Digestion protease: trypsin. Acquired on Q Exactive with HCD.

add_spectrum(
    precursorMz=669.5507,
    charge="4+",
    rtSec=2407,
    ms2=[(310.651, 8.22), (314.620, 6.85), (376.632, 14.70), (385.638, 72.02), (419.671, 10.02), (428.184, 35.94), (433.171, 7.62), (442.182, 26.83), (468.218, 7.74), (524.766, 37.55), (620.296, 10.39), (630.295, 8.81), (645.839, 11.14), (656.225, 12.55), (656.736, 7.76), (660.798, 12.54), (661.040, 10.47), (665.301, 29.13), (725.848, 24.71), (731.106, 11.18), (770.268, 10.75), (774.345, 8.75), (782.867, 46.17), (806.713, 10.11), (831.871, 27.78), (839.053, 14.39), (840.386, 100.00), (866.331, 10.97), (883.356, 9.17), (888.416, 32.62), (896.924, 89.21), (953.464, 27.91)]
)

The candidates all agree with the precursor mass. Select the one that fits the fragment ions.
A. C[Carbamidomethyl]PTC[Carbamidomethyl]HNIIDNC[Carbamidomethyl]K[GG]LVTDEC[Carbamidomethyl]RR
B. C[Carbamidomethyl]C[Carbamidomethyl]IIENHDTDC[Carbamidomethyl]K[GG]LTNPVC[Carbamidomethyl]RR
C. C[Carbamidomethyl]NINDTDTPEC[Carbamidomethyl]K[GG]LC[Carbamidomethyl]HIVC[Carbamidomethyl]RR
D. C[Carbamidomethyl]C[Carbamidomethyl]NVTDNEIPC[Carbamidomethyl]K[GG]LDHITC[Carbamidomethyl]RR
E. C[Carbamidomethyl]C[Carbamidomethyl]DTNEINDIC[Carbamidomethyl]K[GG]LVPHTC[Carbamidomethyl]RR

A
A count of matched b and y ions gives 17 for A, 1 for B, 1 for C, 1 for D and 1 for E.

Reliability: very high
Labelled peaks: 310.651 y(4)^2+, 376.632 b(6)-H2O^2+, 385.638 b(6)^2+, 433.171 b(7)-H2O^2+, 442.182 b(7)^2+, 468.218 y(7)^2+, 524.766 y(8)^2+, 620.296 y(4), 645.839 y(9)^2+, 656.225 b(5), 665.301 precursor-NH3^4+, 725.848 y(10)^2+, 770.268 b(6), 774.345 y(11)-NH3^2+, 782.867 y(11)^2+, 806.713 y(18)^3+, 831.871 y(12)-NH3^2+, 839.053 y(19)^3+, 840.386 y(12)^2+, 866.331 b(7)-NH3, 883.356 b(7), 888.416 y(13)-NH3^2+, 896.924 y(13)^2+, 953.464 y(14)^2+